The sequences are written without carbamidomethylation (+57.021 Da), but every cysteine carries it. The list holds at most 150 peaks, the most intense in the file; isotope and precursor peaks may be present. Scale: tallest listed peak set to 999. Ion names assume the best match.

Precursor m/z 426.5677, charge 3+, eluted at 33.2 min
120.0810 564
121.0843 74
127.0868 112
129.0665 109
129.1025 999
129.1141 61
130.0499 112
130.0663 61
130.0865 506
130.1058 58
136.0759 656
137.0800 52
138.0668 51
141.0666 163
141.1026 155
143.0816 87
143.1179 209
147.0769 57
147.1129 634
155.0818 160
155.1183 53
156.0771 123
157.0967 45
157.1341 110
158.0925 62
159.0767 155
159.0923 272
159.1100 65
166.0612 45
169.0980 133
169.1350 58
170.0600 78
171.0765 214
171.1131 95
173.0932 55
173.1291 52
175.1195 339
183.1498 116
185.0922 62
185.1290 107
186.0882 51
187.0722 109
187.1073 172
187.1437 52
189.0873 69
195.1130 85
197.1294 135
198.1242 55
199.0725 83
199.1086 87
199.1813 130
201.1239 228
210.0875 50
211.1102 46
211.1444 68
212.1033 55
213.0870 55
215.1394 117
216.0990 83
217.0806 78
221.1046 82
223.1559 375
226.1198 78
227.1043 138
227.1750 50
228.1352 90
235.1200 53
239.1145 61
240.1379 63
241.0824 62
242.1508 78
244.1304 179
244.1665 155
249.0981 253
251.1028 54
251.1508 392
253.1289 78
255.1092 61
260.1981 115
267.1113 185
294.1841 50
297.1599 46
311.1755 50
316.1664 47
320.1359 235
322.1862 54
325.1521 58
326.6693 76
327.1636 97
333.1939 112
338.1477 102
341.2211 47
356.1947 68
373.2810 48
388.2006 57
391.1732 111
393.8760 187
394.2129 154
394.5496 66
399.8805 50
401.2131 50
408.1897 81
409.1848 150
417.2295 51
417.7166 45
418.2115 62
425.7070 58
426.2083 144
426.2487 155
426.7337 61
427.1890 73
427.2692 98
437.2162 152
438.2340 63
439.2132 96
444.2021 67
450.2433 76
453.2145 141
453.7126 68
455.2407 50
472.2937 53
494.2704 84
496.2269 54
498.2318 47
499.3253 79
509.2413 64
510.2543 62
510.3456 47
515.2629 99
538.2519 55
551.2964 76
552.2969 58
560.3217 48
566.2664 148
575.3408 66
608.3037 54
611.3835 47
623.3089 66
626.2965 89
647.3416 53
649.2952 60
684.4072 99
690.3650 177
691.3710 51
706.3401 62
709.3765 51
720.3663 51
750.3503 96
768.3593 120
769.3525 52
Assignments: y1-H2O at 129.1025 | y1-NH3 at 130.0865 | y1 at 147.1129 | y3 2+ at 187.1437 | a2 at 223.1559 | b2 at 251.1508 | y2 at 260.1981 | b3 at 322.1862 | b6-H2O 2+ at 325.1521 | y3 at 373.2810 | b4 at 437.2162 | b8-H2O 2+ at 444.2021 | b8 2+ at 453.2145 | b8 2+ 13C at 453.7126 | y4 at 510.3456 | b5 at 566.2664 | y5 at 611.3835 | b6-H2O at 649.2952 | b7-H2O at 750.3503 | b7 at 768.3593
Rank 1: HLADETTHILK (firm)
Modified residues: none
Calculated monoisotopic mass: 1276.6776 Da
Backbone bonds with an ion: 9 of 10
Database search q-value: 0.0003
Precursor neutral mass: 1276.681 Da
Order taken from the database: H1-L2

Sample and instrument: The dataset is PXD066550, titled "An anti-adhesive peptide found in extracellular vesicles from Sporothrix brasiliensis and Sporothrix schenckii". Sampled organism(s): Sporothrix sp. For digestion, trypsin was used. The spectra come from Orbitrap Exploris 480, and fragmentation was by HCD.